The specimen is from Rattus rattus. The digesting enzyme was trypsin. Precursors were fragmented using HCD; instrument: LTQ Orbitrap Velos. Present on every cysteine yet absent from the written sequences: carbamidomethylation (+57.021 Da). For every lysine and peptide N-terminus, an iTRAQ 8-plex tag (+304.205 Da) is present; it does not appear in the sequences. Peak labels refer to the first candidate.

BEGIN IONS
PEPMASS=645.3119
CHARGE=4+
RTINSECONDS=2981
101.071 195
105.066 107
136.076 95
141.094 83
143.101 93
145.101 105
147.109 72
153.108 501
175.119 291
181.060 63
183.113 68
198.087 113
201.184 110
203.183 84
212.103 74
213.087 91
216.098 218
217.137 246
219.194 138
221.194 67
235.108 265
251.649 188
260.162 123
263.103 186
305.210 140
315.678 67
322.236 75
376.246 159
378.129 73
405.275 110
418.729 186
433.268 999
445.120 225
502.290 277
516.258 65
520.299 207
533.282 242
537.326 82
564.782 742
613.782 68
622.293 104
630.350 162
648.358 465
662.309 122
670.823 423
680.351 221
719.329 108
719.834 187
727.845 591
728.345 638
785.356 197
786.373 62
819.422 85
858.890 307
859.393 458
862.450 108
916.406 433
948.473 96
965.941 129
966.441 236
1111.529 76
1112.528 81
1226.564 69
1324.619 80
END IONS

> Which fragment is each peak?
175.119 y1; 533.282 y4; 680.351 y5; 418.729 y6^2; 564.782 y8^2; 622.293 y9^2; 670.823 y10^2; 727.845 y11^2; 785.356 y12^2; 858.890 y13^2; 916.406 y14^2; 965.941 y15^2; 433.268 b1; 520.299 b2; 648.358 b3; 862.450 b5; 516.258 y4-NH3; 819.422 y6-NH3; 948.473 y7-NH3; 1111.529 y8-NH3; 1226.564 y9-NH3; 613.782 y9-NH3^2; 662.309 y10-NH3^2; 719.329 y11-NH3^2; 502.290 b2-H2O; 630.350 b3-H2O; 405.275 a1; 198.087 internal SQ-H2O; 212.103 internal NP; 213.087 internal PD; 216.098 internal SQ; 235.108 internal DF-CO; 263.103 internal DF; 378.129 internal DFD; 101.071 Q immonium; 136.076 Y immonium; 305.210 cleaved tag; 719.834 y11-NH3^2 iso1; 728.345 y11^2 iso1; 859.393 y13^2 iso1; 966.441 y15^2 iso1; 1112.528 y8-NH3 iso1

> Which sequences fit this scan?
QSQVDFDNPDYERFPNFR [near certain, 99%]

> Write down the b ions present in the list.
b1, b2, b3 and b5.

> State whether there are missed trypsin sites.
1, namely after R13.

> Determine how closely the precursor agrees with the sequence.
Error in ppm: -0.2 (calculated m/z 645.3121).

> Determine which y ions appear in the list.
y1, y4, y5, y6, y8, y9, y10, y11, y12, y13, y14 and y15.